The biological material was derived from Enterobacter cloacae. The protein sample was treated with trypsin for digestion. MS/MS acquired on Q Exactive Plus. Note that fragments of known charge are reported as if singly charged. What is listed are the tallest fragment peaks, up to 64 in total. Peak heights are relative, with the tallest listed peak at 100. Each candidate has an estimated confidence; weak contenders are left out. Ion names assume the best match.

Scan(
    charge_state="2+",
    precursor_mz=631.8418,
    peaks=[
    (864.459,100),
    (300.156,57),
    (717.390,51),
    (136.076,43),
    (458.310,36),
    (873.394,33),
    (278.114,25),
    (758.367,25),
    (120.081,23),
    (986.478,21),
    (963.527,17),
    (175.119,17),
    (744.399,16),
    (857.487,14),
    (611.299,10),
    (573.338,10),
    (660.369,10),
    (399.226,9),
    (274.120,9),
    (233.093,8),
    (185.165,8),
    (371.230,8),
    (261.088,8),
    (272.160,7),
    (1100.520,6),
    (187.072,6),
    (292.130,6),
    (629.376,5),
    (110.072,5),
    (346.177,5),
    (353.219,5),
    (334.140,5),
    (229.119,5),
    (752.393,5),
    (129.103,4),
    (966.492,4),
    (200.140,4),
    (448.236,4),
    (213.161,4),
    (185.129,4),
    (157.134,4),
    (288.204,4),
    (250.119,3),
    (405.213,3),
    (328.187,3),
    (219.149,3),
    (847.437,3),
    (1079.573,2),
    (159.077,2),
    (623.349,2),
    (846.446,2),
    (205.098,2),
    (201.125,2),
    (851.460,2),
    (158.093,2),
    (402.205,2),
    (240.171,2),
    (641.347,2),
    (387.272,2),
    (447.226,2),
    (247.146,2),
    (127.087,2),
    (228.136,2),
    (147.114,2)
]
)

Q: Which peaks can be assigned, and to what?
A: y1 at 175.119, y2 at 288.204, y3 at 387.272, y4 at 458.310, y5 at 573.338, y6 at 660.369, y7 at 717.390, y8 at 864.459, y9 at 963.527, b2 at 187.072, b3 at 300.156, b4 at 399.226, y1-NH3 at 158.093, y8-H2O at 846.446, y8-NH3 at 847.437, a2 at 159.077, a3 at 272.160, a4 at 371.230, internal-LV-CO at 185.165, internal-DL-CO at 201.125, internal-FG at 205.098, internal-LV at 213.161, internal-VF-CO at 219.149, internal-DL at 229.119, internal-VF at 247.146, internal-FGS-H2O at 274.120, internal-FGS at 292.130, internal-DLV at 328.187, immonium F at 120.081

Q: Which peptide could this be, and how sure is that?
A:
  ADLVFGSN(+0.98)AVLR, confident

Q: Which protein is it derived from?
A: Catalase-peroxidase (katG, A0AAW6S0H9), residues 680 to 691 (not unique: other genes encoding it, 2).